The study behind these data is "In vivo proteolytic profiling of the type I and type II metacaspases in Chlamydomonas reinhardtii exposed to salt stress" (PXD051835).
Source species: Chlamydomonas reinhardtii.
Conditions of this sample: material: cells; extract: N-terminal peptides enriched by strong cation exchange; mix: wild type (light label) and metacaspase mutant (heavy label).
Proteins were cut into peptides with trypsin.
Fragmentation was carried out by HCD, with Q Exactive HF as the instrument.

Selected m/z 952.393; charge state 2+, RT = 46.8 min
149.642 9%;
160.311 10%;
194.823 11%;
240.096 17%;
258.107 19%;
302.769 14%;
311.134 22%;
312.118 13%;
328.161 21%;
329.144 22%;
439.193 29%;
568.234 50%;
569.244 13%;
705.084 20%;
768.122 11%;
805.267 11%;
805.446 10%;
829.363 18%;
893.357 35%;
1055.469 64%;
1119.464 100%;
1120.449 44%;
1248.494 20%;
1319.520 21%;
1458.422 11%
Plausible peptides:
* QQAQEAEPEPESM(ox)EER - fairly confident, 90%
Modifications: oxidation on M13
Calculated monoisotopic mass: 1902.7902 Da
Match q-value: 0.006
Protein: Uncharacterized protein (CHLRE_13g567500v5, A0A2K3CZI3)
Position in protein: 731-746
Peak assignments:
ion	m/z
y_9	1119.464
b_5-NH3	568.234
y_7	893.357
b_4-NH3	439.193
b_3-NH3	311.134
AQE internal	329.144
b_3	328.161
y_11	1319.520
y_10	1248.494
QE internal	258.107
y_7-CH4SO	829.363
b_2-NH3	240.096